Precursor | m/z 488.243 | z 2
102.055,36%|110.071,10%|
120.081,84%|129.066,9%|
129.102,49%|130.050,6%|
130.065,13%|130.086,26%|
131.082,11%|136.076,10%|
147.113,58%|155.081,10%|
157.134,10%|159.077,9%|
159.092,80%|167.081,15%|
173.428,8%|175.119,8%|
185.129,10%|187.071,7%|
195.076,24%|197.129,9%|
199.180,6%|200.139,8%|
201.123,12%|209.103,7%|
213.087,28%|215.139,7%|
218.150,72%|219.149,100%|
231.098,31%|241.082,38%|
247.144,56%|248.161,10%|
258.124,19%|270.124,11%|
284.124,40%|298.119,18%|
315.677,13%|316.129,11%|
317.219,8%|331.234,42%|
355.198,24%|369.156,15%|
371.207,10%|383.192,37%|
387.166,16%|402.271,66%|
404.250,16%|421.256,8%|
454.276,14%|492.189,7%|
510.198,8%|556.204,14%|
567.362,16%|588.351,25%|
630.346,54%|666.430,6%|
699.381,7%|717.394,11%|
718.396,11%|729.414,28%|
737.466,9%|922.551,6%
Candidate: EEEWALAK
Confidence: 0.99
PTMs: none; Molecular formula: C44H66N10O15; Monoisotopic mass: 974.4709 Da; Intensity explained: 43%; Backbone bonds with an ion: 6 of 7; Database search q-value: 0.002; From protein: Uncharacterized protein (BVRB_2g044840, A0A0J8BDD7); Neutral mass: 974.471 Da; Order taken from the database: none
Ions assigned:
102.055,36% = a1|110.071,10% = n/a|
120.081,84% = n/a|129.066,9% = n/a|
129.102,49% = y1-H2O|130.050,6% = n/a|
130.065,13% = n/a|130.086,26% = y1-NH3|
131.082,11% = n/a|136.076,10% = n/a|
147.113,58% = y1|155.081,10% = n/a|
157.134,10% = n/a|159.077,9% = n/a|
159.092,80% = immonium W|167.081,15% = n/a|
173.428,8% = n/a|175.119,8% = n/a|
185.129,10% = n/a|187.071,7% = n/a|
195.076,24% = n/a|197.129,9% = n/a|
199.180,6% = n/a|200.139,8% = y2-H2O|
201.123,12% = y2-NH3|209.103,7% = n/a|
213.087,28% = n/a|215.139,7% = n/a|
218.150,72% = y2|219.149,100% = n/a|
231.098,31% = a2|241.082,38% = b2-H2O|
247.144,56% = n/a|248.161,10% = n/a|
258.124,19% = n/a|270.124,11% = n/a|
284.124,40% = n/a|298.119,18% = n/a|
315.677,13% = n/a|316.129,11% = n/a|
317.219,8% = n/a|331.234,42% = y3|
355.198,24% = n/a|369.156,15% = EWA-H2O internal|
371.207,10% = WAL internal|383.192,37% = n/a|
387.166,16% = EWA internal|402.271,66% = y4|
404.250,16% = n/a|421.256,8% = n/a|
454.276,14% = n/a|492.189,7% = n/a|
510.198,8% = n/a|556.204,14% = b4-H2O|
567.362,16% = n/a|588.351,25% = y5|
630.346,54% = n/a|666.430,6% = n/a|
699.381,7% = y6-H2O|717.394,11% = y6|
718.396,11% = n/a|729.414,28% = n/a|
737.466,9% = n/a|922.551,6% = n/a

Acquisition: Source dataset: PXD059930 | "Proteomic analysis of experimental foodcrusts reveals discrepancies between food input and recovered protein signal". Proteolysis: trypsin. Mass spectrometer: Orbitrap Fusion. Fragmentation method: HCD.